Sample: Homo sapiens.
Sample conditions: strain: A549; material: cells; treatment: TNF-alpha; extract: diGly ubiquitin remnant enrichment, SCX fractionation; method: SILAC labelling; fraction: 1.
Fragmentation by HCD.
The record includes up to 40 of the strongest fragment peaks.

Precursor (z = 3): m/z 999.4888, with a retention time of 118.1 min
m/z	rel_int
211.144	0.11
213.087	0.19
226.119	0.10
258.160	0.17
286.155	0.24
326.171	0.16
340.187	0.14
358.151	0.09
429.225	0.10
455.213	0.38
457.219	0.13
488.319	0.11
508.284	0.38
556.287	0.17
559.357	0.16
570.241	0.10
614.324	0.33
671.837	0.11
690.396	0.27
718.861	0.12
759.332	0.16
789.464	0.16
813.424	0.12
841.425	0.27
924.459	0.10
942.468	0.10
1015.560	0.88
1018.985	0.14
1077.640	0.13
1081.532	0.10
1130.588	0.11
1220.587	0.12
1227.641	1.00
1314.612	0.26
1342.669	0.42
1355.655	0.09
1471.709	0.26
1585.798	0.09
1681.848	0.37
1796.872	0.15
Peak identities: b(2) +VW 286.155 | b(4) +GN 457.219 | b(5) +V 556.287 | b(8) +GTV 813.424 | b(9) +E 942.468 | b(12) +WAD 1314.612 | b(9)-H2O 924.459 | a(2) 258.160 | a(4) 429.225
Best match: VWGNVGTVEWADPIEDPDPEVM(+15.99)AKVKV
Est. probability: 90%
Molecular formula: C135H206N32O43S
Calculated mass: 2995.4637 Da
Precursor mass error: -6.4 ppm
Intensity explained: 16%
Bonds covered: 6 of 26
Organism: Homo sapiens
Observed mass: 2995.445 Da
Order not shown by the fragments: V1-W2, G3-N4, G6-V8, W10-D12, P13-V27